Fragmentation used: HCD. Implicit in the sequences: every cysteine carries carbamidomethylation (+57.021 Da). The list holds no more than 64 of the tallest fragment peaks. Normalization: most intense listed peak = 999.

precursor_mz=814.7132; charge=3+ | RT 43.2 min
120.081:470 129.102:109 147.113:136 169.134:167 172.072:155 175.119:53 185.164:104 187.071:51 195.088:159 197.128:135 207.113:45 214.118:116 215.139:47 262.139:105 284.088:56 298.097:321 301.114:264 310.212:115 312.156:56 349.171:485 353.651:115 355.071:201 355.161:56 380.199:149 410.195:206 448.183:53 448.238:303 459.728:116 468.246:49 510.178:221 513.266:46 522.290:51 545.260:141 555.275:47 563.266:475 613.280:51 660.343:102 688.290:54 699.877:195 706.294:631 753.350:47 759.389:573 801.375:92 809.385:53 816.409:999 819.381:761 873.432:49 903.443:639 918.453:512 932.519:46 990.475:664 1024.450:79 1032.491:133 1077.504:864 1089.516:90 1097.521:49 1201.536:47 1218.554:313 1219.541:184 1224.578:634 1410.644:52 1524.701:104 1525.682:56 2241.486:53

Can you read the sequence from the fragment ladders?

The precursor ion (m/z 814.7132, charge 3+) has a neutral mass of 2441.118 Da.

y series, C-terminal residue first, counted from water plus a proton (19.018):
y1 147.113: +128.095 = K
y2 262.139: +115.026 = D
y3 349.171: +87.032 = S
y4 448.238: +99.067 = V
y5 563.266: +115.028 = perhaps D
y7 759.389: +196.123 = possibly P + V (order not shown)
y8 816.409: +57.020 = G
y9 903.443: +87.034 = S
y10 990.475: +87.032 = S
y11 1077.504: +87.029 = S
y12 1224.578: +147.074 = F
y ion 1410.644: +186.066 = possibly W, or A + D, or E + G (order not shown)
From the final y ion to the full peptide (MH+): 1031.48 = a gap that this step does not resolve

b series read N-terminus first; origin at a proton (1.007):
b2 298.097: +297.090 = possibly C(+57.02) + H (order not shown)
b4 510.178: +212.081 = possibly D + P (order not shown)
b6 706.294: +196.116 = possibly P + V (order not shown)
b7 819.381: +113.087 = L/I
b8 918.453: +99.072 = V
b9 1032.491: +114.038 = N
b10 1089.516: +57.025 = G
b11 1218.554: +129.038 = E

Reading, N- to C-terminus: <297.090><212.081><196.116>LVNGEFSSSG<196.123><115.028>VSDK (unresolved stretches are given as masses). Leu and Ile weigh the same, so both are written L.

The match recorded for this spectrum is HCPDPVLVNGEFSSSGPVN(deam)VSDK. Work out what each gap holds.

297.090: HC(cam), 297.090 by calculation
212.081: PD, 212.080 by calculation
196.116: PV, 196.121 by calculation
196.123: PV, 196.121 by calculation
115.028: N(deam), 115.027 by calculation
Peptide mass: 2441.117 Da (calculated).

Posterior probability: 0.99
Peak identities: 120.081 -> imm F; 129.102 -> y1-H2O; 147.113 -> y1; 169.134 -> int PV-CO; 172.072 -> int NG; 187.071 -> int GE; 197.128 -> int PV; 214.118 -> int VN; 262.139 -> y2; 298.097 -> b2; 301.114 -> int NGE; 310.212 -> int PVL; 312.156 -> int DPV; 349.171 -> y3; 353.651 -> b6++; 380.199 -> y7++; 410.195 -> b7++; 448.183 -> int NGEF; 448.238 -> y4; 459.728 -> b8++; 510.178 -> b4; 522.290 -> int PDPVL; 545.260 -> b10++; 563.266 -> y5; 613.280 -> int PVN(deam)VSD; 688.290 -> b6-H2O; 706.294 -> b6; 759.389 -> y7; 801.375 -> b7-H2O; 816.409 -> y8; 819.381 -> b7; 903.443 -> y9; 918.453 -> b8; 990.475 -> y10; 1032.491 -> b9; 1077.504 -> y11; 1089.516 -> b10; 1201.536 -> b11-NH3; 1218.554 -> b11; 1224.578 -> y12; 1410.644 -> y14